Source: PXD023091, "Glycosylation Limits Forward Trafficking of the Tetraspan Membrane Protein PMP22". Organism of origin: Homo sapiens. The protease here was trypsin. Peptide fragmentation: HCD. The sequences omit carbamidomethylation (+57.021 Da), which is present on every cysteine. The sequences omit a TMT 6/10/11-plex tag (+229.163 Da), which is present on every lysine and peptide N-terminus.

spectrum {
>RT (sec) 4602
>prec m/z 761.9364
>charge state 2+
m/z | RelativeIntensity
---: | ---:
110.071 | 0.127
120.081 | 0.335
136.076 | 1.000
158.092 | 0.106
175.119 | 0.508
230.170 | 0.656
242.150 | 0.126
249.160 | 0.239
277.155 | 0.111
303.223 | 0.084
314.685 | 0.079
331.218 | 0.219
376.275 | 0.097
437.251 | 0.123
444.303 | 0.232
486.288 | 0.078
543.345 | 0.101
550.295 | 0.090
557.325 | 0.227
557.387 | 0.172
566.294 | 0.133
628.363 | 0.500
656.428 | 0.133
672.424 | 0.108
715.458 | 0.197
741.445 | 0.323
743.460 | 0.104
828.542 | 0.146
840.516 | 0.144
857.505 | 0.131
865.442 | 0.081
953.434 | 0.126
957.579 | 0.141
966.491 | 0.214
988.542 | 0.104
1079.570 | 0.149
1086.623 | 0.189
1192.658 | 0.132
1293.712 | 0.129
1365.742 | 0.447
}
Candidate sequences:
- TLITGLEEYVR (prob. 0.99)
Modifications: only the fixed ones | Elemental formula: C66[13C]4H116N15[15N]O21 | Calculated mass: 1521.8605 Da | Explained intensity: 54% | Bond coverage: 9 of 10 | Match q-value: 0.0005 | Protein: Large proline-rich protein BAG6 (BAG6, P46379) | Location: 810-820 | Residues whose order the peaks leave open: Y9-V10
Annotated peaks: y1 175.12, y3 437.25, y4 566.29, y7 865.44, y8 966.49, y9 1079.57, y10 1192.66, b1 331.22, b2 444.30, b3 557.39, b5 715.46, b6 828.54, b7 957.58, b8 1086.62, y1-NH3 158.09, a1 303.22, immonium Y 136.08, intact tag 230.17